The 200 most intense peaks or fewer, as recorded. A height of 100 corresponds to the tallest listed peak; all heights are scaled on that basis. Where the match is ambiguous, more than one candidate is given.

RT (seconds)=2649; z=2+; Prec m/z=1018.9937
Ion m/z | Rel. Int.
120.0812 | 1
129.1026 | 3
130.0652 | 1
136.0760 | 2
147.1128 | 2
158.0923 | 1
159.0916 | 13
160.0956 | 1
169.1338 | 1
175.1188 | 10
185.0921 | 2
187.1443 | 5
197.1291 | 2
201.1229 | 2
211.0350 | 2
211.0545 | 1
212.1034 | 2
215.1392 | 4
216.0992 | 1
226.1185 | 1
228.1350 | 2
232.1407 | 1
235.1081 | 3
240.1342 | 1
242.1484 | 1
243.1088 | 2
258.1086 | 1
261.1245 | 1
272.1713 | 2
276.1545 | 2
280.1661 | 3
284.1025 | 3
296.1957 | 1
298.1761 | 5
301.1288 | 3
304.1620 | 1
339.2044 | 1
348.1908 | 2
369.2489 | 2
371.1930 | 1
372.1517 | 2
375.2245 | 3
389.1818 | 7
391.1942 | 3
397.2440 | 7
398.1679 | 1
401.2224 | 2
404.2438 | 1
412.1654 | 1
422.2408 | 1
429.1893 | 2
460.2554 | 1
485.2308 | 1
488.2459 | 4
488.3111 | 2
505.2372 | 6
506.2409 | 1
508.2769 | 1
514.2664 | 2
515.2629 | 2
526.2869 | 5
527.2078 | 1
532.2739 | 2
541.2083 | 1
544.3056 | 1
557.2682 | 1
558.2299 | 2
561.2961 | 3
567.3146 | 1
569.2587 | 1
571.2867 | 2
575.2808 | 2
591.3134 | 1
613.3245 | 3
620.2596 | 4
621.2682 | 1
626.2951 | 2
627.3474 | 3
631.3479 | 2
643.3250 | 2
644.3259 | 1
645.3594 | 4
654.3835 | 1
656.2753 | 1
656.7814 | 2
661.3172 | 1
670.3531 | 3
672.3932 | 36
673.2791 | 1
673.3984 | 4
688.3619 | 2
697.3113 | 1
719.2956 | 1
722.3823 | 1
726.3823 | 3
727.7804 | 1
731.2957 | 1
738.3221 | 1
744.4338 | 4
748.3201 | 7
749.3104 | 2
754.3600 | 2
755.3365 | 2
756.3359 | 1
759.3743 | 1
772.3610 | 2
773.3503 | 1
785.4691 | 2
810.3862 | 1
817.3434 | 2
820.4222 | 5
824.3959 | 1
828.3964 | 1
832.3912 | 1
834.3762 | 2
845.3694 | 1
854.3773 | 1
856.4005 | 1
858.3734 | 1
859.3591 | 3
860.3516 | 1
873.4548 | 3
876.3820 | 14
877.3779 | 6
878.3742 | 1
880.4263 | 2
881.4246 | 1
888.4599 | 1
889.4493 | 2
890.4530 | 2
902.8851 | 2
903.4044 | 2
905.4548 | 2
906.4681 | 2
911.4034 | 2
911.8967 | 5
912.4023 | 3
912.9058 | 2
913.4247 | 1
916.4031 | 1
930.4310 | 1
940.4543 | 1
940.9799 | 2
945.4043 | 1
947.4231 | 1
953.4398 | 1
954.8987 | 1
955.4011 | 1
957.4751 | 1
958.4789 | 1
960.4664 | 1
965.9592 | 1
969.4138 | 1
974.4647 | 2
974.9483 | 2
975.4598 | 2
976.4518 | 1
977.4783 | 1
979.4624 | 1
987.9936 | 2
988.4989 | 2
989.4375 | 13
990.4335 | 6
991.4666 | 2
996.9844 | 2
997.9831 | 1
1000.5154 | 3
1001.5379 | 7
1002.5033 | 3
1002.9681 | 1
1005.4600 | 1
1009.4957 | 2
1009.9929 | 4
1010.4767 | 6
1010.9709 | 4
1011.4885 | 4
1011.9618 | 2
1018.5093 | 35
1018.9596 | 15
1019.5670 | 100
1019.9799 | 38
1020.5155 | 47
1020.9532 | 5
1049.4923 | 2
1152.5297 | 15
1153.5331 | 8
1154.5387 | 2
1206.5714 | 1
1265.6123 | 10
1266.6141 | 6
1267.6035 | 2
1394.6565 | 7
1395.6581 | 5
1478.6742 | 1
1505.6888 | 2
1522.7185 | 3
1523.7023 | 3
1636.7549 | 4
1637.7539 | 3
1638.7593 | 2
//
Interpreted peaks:
y1: 175.1188
y2: 304.1620
y3: 391.1942
y4: 505.2372
y5: 620.2596
y6: 748.3201
y7: 876.3820
y9: 1152.5297
y10: 1265.6123
y11: 1394.6565
y12: 1522.7185
y13: 1636.7549
b2: 215.1392
b3: 401.2224
b4: 515.2629
b5: 643.3250
b6: 772.3610
y1-NH3: 158.0923
y6-NH3: 731.2957
y7-H2O: 858.3734
y7-NH3: 859.3591
y12-NH3: 1505.6888
y14-NH3++: 903.4044
b2-H2O: 197.1291
b5-NH3: 626.2951
b6-H2O: 754.3600
b6-NH3: 755.3365
a2: 187.1443
precursor-H2O++: 1009.9929
precursor-NH3++: 1010.4767
int(QEL): 371.1930
int(NQE): 372.1517
int(WNQ): 429.1893
int(WNQE): 558.2299
Y immonium: 136.0760
W immonium: 159.0916
W immonium isotope: 160.0956
y4 isotope: 506.2409
y5 isotope: 621.2682
b5 isotope: 644.3259
b6-NH3 isotope: 756.3359
y7 isotope: 877.3779
y7 2nd isotope: 878.3742
precursor-NH3++ isotope: 1010.9709
y9 isotope: 1153.5331
y9 2nd isotope: 1154.5387
y10 isotope: 1266.6141
y11 isotope: 1395.6581
y13 isotope: 1637.7539
y13 2nd isotope: 1638.7593
Peptide: TLWNQELYIQQDNSER
Conf.: 0.99
Modified residues: none
Elemental formula: C88H133N25O31
Monoisotopic mass: 2035.9599 Da
Precursor mass error: +6.3 ppm
Explained intensity: 25%
Protein: G-patch domain and KOW motifs-containing protein (GPKOW, Q92917)
Position in protein: 316-331
Species: Homo sapiens

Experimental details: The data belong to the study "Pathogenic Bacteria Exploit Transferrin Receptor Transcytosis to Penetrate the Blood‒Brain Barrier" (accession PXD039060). The sample analysed here came from Homo sapiens. The study asks how meningitis-causing bacteria (NMEC, GBS and SPN) cross the blood-brain barrier, testing whether bacteria-containing vesicles fuse with transferrin receptor vesicles to allow transcytosis in human brain microvascular endothelial cells. Bacteria-containing vesicles were isolated magnetically from infected cells for proteomic analysis. Sample details: strain: HBMEC (human brain microvascular endothelial cells). Protein digestion was performed with trypsin. Data were collected with HCD fragmentation on Q Exactive HF.